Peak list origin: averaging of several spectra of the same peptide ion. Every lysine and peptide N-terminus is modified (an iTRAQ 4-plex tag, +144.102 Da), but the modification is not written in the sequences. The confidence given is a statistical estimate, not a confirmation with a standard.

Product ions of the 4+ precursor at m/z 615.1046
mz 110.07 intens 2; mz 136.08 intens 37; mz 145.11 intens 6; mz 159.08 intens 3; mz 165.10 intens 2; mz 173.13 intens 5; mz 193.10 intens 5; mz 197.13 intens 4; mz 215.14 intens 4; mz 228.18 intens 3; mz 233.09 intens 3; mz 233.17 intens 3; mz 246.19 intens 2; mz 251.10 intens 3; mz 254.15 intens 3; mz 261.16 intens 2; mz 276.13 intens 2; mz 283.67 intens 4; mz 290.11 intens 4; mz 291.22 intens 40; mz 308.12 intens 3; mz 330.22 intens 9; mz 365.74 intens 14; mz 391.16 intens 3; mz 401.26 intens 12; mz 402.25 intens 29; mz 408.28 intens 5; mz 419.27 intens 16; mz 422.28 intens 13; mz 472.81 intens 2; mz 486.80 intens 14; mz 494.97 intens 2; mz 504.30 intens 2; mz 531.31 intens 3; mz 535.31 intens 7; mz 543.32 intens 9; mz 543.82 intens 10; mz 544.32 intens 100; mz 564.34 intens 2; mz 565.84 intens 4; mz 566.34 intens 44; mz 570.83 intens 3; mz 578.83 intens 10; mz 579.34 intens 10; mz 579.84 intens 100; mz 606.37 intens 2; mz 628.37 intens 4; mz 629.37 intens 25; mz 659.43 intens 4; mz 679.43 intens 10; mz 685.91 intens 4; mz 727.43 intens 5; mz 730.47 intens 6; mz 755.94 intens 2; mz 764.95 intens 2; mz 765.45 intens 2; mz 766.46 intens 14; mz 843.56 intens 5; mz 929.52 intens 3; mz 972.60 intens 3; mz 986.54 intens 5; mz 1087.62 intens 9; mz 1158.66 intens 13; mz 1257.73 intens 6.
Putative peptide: KLEALEDAVLTGYSLFQK, probability 0.99
Formula: C105[13C]9H185N24[15N]3O32; Explained intensity: 87%; Cleavages seen: 15 of 17; Source protein: Merozoite surface protein 1 (MSP1, Q8I0U8); Taxon: Plasmodium falciparum; Residues the ladder does not order: K1-E3
Peak identities: 136.08 = imm. Y, 145.11 = tag ion, 159.08 = internal-TG, 197.13 = internal-LT-H2O, 215.14 = internal-LT, 233.09 = internal-YS-H2O, 233.17 = internal-LF-CO, 251.10 = internal-YS, 261.16 = internal-LF, 276.13 = internal-FQ, 283.67 = y3 2+, 290.11 = internal-GYS-H2O, 291.22 = y1, 308.12 = internal-GYS, 330.22 = b3 2+, 365.74 = b4 2+, 401.26 = y2-H2O, 402.25 = y2-NH3, 419.27 = y2, 422.28 = b5 2+, 486.80 = b6 2+, 535.31 = b7-H2O 2+, 544.32 = b7 2+, 566.34 = y3, 570.83 = b8-H2O 2+, 579.84 = b8 2+, 629.37 = b9 2+, 659.43 = b3, 679.43 = y4, 685.91 = b10 2+, 727.43 = b11-H2O 2+, 730.47 = b4, 755.94 = b12-H2O 2+, 764.95 = b12 2+, 765.45 = b12 2+ isotope, 766.46 = y5, 843.56 = b5, 929.52 = y6, 972.60 = b6, 986.54 = y7, 1087.62 = b7, 1158.66 = b8, 1257.73 = b9

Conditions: The material is from Plasmodium falciparum. The fragments were produced by HCD.